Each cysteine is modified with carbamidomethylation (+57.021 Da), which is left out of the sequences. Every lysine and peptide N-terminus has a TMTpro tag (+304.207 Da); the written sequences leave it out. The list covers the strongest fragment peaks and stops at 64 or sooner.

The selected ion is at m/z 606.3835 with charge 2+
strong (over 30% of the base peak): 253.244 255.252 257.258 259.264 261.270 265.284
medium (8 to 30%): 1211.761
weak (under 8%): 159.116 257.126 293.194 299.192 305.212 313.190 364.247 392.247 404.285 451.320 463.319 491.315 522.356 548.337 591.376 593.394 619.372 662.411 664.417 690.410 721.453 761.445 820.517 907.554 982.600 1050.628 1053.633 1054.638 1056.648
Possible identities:
  SVGAAAK 90%
Monoisotopic mass: 1210.7531 Da
Precursor mass error: -0.5 ppm
Intensity explained: 9%
Cleavages seen: 6 of 6
Order not shown by the fragments: none
Peaks accounted for:
mz,ion
305.212,cleaved tag
364.247,a1
392.247,b1
451.320,y1
463.319,a2
491.315,b2
522.356,y2
548.337,b3
591.376,a4
593.394,y3
619.372,b4
662.411,a5
690.410,b5
721.453,y5
761.445,b6
820.517,y6
1211.761,prec

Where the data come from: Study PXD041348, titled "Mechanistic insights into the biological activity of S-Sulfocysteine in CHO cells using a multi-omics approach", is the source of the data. Source organism: Cricetulus griseus. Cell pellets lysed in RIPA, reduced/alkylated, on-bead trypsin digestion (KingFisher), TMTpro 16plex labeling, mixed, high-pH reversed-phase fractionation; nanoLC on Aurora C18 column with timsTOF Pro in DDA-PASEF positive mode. Experimental condition: run type: fraction series; strain: CHO-K1 GS; material: cells; extract: tryptic peptides, high pH reversed-phase fraction; fraction: fraction 3. The peptides result from digestion with trypsin. The experiment used timsTOF Pro as its mass spectrometer.